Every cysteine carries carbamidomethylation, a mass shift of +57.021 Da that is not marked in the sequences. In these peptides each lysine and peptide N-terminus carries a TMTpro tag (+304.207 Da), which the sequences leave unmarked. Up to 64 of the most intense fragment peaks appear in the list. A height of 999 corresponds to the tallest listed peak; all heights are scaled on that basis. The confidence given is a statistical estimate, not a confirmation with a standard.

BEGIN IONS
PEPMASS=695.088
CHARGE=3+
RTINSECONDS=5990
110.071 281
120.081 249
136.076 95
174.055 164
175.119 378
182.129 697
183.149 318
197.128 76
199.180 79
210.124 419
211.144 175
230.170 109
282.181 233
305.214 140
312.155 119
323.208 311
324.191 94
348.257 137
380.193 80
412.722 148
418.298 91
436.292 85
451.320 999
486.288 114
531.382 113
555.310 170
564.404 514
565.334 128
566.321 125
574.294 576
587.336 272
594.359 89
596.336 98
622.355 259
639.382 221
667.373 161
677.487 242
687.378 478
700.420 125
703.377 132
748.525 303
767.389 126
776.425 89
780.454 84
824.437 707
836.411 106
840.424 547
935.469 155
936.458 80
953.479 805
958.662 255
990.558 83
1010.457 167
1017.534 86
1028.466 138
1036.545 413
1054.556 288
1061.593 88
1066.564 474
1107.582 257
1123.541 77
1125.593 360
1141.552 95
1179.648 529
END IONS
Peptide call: M[Oxidation]GLW[Dioxidation]ITAPIALLK
Confidence: probable, 90%
PTMs: oxidation on M1 and dioxidation on W4
Chemical formula: C85[13C]14H165N17[15N]4O24S
Share of listed intensity explained: 33%
Cleavages seen: 8 of 12
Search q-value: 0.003
From protein: CDP-diacylglycerol--inositol 3-phosphatidyltransferase (Cdipt, P70500)
Position in protein: 174-186
Protein's organism: Rattus norvegicus
Fragment assignments: 282.181 (internal-API) | 305.214 (tag ion) | 451.320 (y1) | 564.404 (y2) | 594.359 (a3) | 622.355 (b3) | 677.487 (y3) | 748.525 (y4) | 776.425 (b4-CH4SO) | 840.424 (b4) | 958.662 (y6) | 990.558 (b6-CH4SO) | 1036.545 (b6-H2O) | 1054.556 (b6) | 1061.593 (b7-CH4SO) | 1107.582 (b7-H2O) | 1125.593 (b7)

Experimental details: The biological material was derived from Rattus norvegicus. Sample details: material: hippocampus; time: aged (70 weeks old at start); tmt mix: ethanol gavage and water gavage rats; fraction: 12. Digest: trypsin. Measured on Q Exactive HF.